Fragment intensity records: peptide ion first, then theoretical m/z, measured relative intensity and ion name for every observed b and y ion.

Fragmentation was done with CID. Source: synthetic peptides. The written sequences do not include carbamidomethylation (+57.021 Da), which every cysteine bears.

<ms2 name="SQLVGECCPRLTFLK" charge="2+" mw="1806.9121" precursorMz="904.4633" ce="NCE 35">
<peak_mz>260.197 329.182 407.265 428.250 485.272 508.313 594.268 597.810 614.314 621.397 662.331 690.842 701.334 740.376 774.345 774.869 777.498 796.918 831.411 874.551 934.376 1031.428 1034.582 1187.530 1194.612 1300.614 1323.655 1380.676 1401.661 1479.745 1548.730 1592.829 1661.814</peak_mz>
<abundance>2 23 6 7 3 5 1 7 5 3 5 40 3 55 11 11 3 77 13 50 5 1 25 7 46 8 14 100 14 21 16 8 15</abundance>
<ann>"y2" "b3" "y3" "b4" "b5" "y4" "b10^2" "y9^2" "b6" "y5" "y10^2" "y11^2" "b12^2" "y12^2" "b7" "b13^2" "y6" "y13^2" "b14^2" "y7" "b8" "b9" "y8" "b10" "y9" "b11" "y10" "y11" "b12" "y12" "b13" "y13" "b14"</ann>
</ms2>

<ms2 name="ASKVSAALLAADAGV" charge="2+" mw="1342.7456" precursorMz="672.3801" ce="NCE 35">
<peak_mz>246.145 287.171 308.177 361.172 364.719 386.240 421.261 432.209 456.779 473.272 492.298 503.246 544.309 549.811 585.330 593.346 613.841 615.346 616.330 636.862 728.430 729.414 800.451 841.514 871.488 912.551 958.520 983.588 1057.589 1098.615 1169.652 1185.684 1226.674</peak_mz>
<abundance>5 2 1 9 1 19 2 16 13 9 4 56 17 21 13 3 20 27 62 2 52 39 14 100 9 40 8 28 5 16 8 1 2</abundance>
<ann>"y3" "b3" "b7^2" "y4" "b8^2" "b4" "b9^2" "y5" "b10^2" "b5" "b11^2" "y6" "b6" "b12^2" "b13^2" "y13^2" "b14^2" "b7" "y7" "y14^2" "b8" "y8" "y9" "b9" "y10" "b10" "y11" "b11" "y12" "b12" "b13" "y13" "b14"</ann>
</ms2>

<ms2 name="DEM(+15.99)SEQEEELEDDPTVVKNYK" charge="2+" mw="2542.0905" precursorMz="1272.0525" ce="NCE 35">
<peak_mz>392.112 424.219 479.144 552.314 608.187 651.382 654.328 736.245 750.451 775.391 839.912 851.499 865.288 904.433 948.551 968.463 994.331 1032.984 1060.447 1063.578 1076.500 1123.373 1150.018 1178.605 1199.000 1214.539 1236.457 1307.648 1365.500 1420.732 1480.527 1549.774 1595.554 1678.817 1692.606 1793.654 1807.860 1892.723 1935.918 1991.791</peak_mz>
<abundance>1 4 1 7 1 10 1 2 2 1 1 1 4 1 100 2 5 2 1 32 4 9 5 12 3 11 12 10 9 10 6 6 15 6 1 1 3 2 1 2</abundance>
<ann>"b3" "y3" "b4" "y4" "b5" "y5" "y11^2" "b6" "y6" "y13^2" "y14^2" "y7" "b7" "y15^2" "y8" "y16^2" "b8" "y17^2" "b18^2" "y9" "y18^2" "b9" "y19^2" "y10" "b20^2" "y20^2" "b10" "y11" "b11" "y12" "b12" "y13" "b13" "y14" "b14" "b15" "y15" "b16" "y16" "b17"</ann>
</ms2>

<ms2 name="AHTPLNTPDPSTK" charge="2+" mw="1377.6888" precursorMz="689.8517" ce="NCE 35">
<peak_mz>209.103 248.160 310.151 335.193 368.193 373.190 407.204 430.211 432.245 474.233 520.288 535.280 547.272 566.275 585.804 634.331 644.325 654.333 735.378 745.373 832.431 859.416 947.458 972.500 1044.511 1069.552 1131.543 1170.600 1232.591 1307.659</peak_mz>
<abundance>11 12 24 1 1 3 1 1 77 2 3 3 2 14 11 3 11 7 7 4 1 5 52 2 1 100 1 31 3 1</abundance>
<ann>"b2" "y2" "b3" "y3" "b7^2" "y7^2" "b4" "y8^2" "y4" "b9^2" "b5" "y10^2" "y5" "b11^2" "y11^2" "b6" "y6" "y12^2" "b7" "y7" "b8" "y8" "b9" "y9" "b10" "y10" "b11" "y11" "b12" "y12"</ann>
</ms2>

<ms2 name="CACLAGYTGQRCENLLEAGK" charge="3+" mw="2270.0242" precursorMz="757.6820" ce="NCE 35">
<peak_mz>232.075 259.153 275.171 392.106 404.214 437.237 505.190 517.253 517.298 576.227 595.303 619.774 630.382 633.248 659.333 687.843 699.789 738.367 744.425 764.310 796.312 819.899 821.332 848.410 873.468 877.874 883.928 897.359 940.470 1033.498 1056.004 1062.967 1082.439 1189.599 1238.541 1317.658 1398.571 1527.614 1638.790 1754.741 1766.849</peak_mz>
<abundance>3 1 2 18 2 1 5 5 5 9 4 1 2 3 2 5 2 12 4 1 2 11 3 100 1 3 66 5 50 1 3 3 1 1 1 1 1 1 1 1 1</abundance>
<ann>"b2" "y5^2" "y3" "b3" "y4" "y8^2" "b4" "y9^2" "y5" "b5" "y10^2" "b11^2" "y6" "b6" "y11^2" "y12^2" "b12^2" "y13^2" "y7" "b13^2" "b7" "y14^2" "b14^2" "y15^2" "y8" "b15^2" "y16^2" "b8" "y17^2" "y9" "y19^2" "b19^2" "b10" "y10" "b11" "y11" "b12" "b13" "y14" "b15" "y16"</ann>
</ms2>

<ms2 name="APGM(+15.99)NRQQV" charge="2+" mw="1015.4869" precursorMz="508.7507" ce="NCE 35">
<peak_mz>169.097 226.119 246.145 265.656 322.677 373.154 386.182 424.706 450.211 473.232 487.197 530.305 643.298 644.347 771.357 791.383 848.404 945.457</peak_mz>
<abundance>3 1 5 1 2 5 7 10 84 100 7 7 6 15 7 3 19 1</abundance>
<ann>"b2" "b3" "y2" "y4^2" "y5^2" "b4" "b7^2" "y7^2" "b8^2" "y8^2" "b5" "y4" "b6" "y5" "b7" "y6" "y7" "y8"</ann>
</ms2>

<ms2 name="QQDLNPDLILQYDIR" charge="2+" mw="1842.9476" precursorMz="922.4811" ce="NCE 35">
<peak_mz>257.124 288.203 372.151 403.230 485.235 517.306 566.293 599.278 623.346 680.367 694.352 696.331 736.909 794.422 807.436 811.358 858.452 920.520 924.442 1033.604 1037.526 1148.631 1150.610 1245.684 1278.669 1359.727 1441.732 1472.811 1556.759 1587.838 1669.843 1715.896</peak_mz>
<abundance>1 11 1 4 2 1 12 9 2 3 20 1 1 6 53 3 2 1 1 11 9 3 4 100 4 21 2 3 3 5 1 1</abundance>
<ann>"b2" "y2" "b3" "y3" "b4" "y8^2" "y4" "b5" "y10^2" "y11^2" "y5" "b6" "y12^2" "y13^2" "y6" "b7" "y14^2" "y7" "b8" "y8" "b9" "y9" "b10" "y10" "b11" "y11" "b12" "y12" "b13" "y13" "b14" "y14"</ann>
</ms2>

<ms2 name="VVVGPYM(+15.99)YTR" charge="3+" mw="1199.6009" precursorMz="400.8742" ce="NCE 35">
<peak_mz>175.119 199.144 220.119 276.167 293.636 298.213 355.234 375.168 423.694 439.230 452.205 452.287 501.739 551.273 586.265 615.350 749.329 762.385 846.381 903.403 925.449</peak_mz>
<abundance>42 79 1 2 8 17 8 2 5 30 21 21 100 5 6 13 1 1 1 1 1</abundance>
<ann>"y1" "b2" "y3^2" "y2" "y4^2" "b3" "b4" "y5^2" "y6^2" "y3" "y7^2" "b5" "y8^2" "y9^2" "y4" "b6" "y5" "b7" "y6" "y7" "b8"</ann>
</ms2>

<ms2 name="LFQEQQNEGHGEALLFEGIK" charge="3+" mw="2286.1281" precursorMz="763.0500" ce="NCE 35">
<peak_mz>260.197 261.160 297.168 317.218 389.218 410.252 446.261 510.292 518.261 593.329 606.276 607.332 635.843 646.320 699.308 700.364 706.413 734.826 774.378 791.368 819.497 821.415 847.910 885.444 888.421 890.535 921.444 949.966 1013.995 1014.477 1017.464 1019.577 1074.485 1076.599 1087.529 1211.544 1213.658 1268.565 1270.679 1397.608 1399.722 1468.645 1513.765 1581.729 1694.813</peak_mz>
<abundance>1 6 1 4 7 1 3 1 7 9 6 11 20 7 11 11 16 17 3 5 6 23 3 33 3 10 3 85 100 100 4 3 1 9 9 1 1 1 1 1 1 1 1 1 1</abundance>
<ann>"y2" "b2" "y5^2" "y3" "b3" "y7^2" "y4" "y9^2" "b4" "y5" "b10^2" "y11^2" "y12^2" "b5" "b12^2" "y13^2" "y6" "b13^2" "b6" "b14^2" "y7" "y15^2" "b15^2" "y16^2" "b7" "y8" "b16^2" "y17^2" "y18^2" "b18^2" "b8" "y9" "b9" "y10" "y19^2" "b10" "y11" "b11" "y12" "b12" "y13" "b13" "y14" "b14" "b15"</ann>
</ms2>

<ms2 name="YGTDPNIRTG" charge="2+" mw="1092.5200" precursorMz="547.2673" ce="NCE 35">
<peak_mz>177.087 221.092 322.140 329.188 333.188 386.701 437.167 437.225 446.272 459.227 465.736 509.751 534.219 560.315 648.262 657.368 761.346 772.395 873.442 917.448 930.464</peak_mz>
<abundance>2 11 9 12 17 1 56 56 4 6 3 16 5 4 2 100 12 18 8 4 5</abundance>
<ann>"y2" "b2" "b3" "y6^2" "y3" "y7^2" "b4" "y8^2" "y4" "b8^2" "y9^2" "b9^2" "b5" "y5" "b6" "y6" "b7" "y7" "y8" "b8" "y9"</ann>
</ms2>

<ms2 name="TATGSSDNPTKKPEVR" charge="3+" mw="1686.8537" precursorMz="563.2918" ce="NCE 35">
<peak_mz>173.092 175.119 202.119 250.645 274.140 274.187 314.692 331.161 403.230 418.193 429.264 477.790 500.283 530.749 534.812 592.325 594.796 620.252 628.378 635.841 643.323 679.357 707.844 707.868 734.295 756.473 757.378 758.392 793.910 831.348 857.520 932.396 954.573 1060.491 1068.616 1188.585</peak_mz>
<abundance>3 1 1 1 3 3 1 1 1 1 1 7 61 7 10 3 1 1 3 12 1 14 40 40 2 1 1 100 3 1 1 1 1 1 1 1</abundance>
<ann>"b2" "y1" "y3^2" "y4^2" "b3" "y2" "y5^2" "b4" "y3" "b5" "y7^2" "y8^2" "y4" "b11^2" "y9^2" "y10^2" "b12^2" "b7" "y5" "y11^2" "b13^2" "y12^2" "b14^2" "y13^2" "b8" "y6" "b15^2" "y14^2" "y15^2" "b9" "y7" "b10" "y8" "b11" "y9" "b12"</ann>
</ms2>

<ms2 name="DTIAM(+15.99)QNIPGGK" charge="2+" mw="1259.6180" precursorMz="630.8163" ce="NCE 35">
<peak_mz>204.134 217.082 261.156 293.171 330.166 357.201 358.208 401.203 430.718 466.237 471.293 522.779 548.238 573.303 585.336 676.297 713.394 790.340 860.429 903.424 931.467 1000.477 1044.551 1057.498 1114.520</peak_mz>
<abundance>1 1 3 1 2 1 100 2 1 3 4 8 2 1 4 2 5 2 7 85 12 2 1 1 1</abundance>
<ann>"y2" "b2" "y3" "y6^2" "b3" "y7^2" "y4" "b4" "y8^2" "y9^2" "y5" "y10^2" "b5" "y11^2" "y6" "b6" "y7" "b7" "y8" "b8" "y9" "b9" "y10" "b10" "b11"</ann>
</ms2>

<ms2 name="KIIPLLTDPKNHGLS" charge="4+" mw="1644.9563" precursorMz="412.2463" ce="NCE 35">
<peak_mz>178.139 207.111 219.122 219.134 226.665 242.186 251.473 264.132 276.155 283.207 323.498 328.180 339.749 355.270 361.193 376.706 390.273 431.238 434.220 447.787 452.323 457.610 476.617 484.743 496.313 514.312 527.257 541.285 560.360 565.407 597.828 617.382 646.354 655.352 678.491 714.422 752.405 779.539 867.432 968.480</peak_mz>
<abundance>1 1 1 1 5 1 1 1 1 7 3 1 6 34 1 100 4 4 3 8 34 1 1 71 1 2 1 99 1 27 4 1 1 1 5 1 1 1 1 1</abundance>
<ann>"b3^2" "y4^2" "y6^3" "y2" "b4^2" "b2" "y7^3" "y5^2" "y3" "b5^2" "y9^3" "y6^2" "b6^2" "b3" "y10^3" "y7^2" "b7^2" "y12^3" "y8^2" "b8^2" "b4" "b12^3" "b13^3" "y9^2" "b9^2" "b14^3" "y5" "y10^2" "b10^2" "b5" "y11^2" "b11^2" "y12^2" "y6" "b6" "b13^2" "y7" "b7" "y8" "y9"</ann>
</ms2>